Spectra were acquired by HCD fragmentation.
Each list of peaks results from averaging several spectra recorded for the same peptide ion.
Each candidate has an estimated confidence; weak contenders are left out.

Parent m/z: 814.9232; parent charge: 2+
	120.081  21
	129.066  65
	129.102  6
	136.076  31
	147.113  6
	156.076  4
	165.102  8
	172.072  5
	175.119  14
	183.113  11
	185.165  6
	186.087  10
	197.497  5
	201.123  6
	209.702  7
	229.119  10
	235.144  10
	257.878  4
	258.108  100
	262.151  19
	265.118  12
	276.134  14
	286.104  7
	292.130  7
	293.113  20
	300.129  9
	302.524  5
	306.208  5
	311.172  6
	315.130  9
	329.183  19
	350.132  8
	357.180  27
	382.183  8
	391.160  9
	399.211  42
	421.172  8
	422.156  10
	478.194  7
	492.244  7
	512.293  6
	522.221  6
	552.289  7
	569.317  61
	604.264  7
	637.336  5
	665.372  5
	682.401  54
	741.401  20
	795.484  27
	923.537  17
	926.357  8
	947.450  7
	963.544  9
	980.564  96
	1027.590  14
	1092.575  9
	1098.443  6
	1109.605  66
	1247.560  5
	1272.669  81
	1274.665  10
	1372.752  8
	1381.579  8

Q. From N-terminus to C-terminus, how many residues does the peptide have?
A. 15 residues long.

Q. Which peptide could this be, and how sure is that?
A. GAEVYEGQIIGIHSR 99%

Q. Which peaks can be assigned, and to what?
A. 175.12 (y1), 262.15 (y2), 399.21 (y3), 512.29 (y4), 569.32 (y5), 682.40 (y6), 795.48 (y7), 923.54 (y8), 980.56 (y9), 1109.61 (y10), 1272.67 (y11), 129.07 (b2), 258.11 (b3), 357.18 (b4), 947.45 (b9), 382.18 (y3-NH3), 552.29 (y5-NH3), 665.37 (y6-NH3), 963.54 (y9-NH3), 1092.58 (y10-NH3), 329.18 (a4), 186.09 (internal GQ), 201.12 (internal EV-CO), 229.12 (internal EV), 265.12 (internal YE-CO), 293.11 (internal YE), 315.13 (internal EGQ), 350.13 (internal YEG), 478.19 (internal YEGQ), 136.08 (imm. Y)

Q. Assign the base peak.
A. The signal at m/z 258.108 corresponds to b3, namely the first 3 residues (GAE), charge 1+.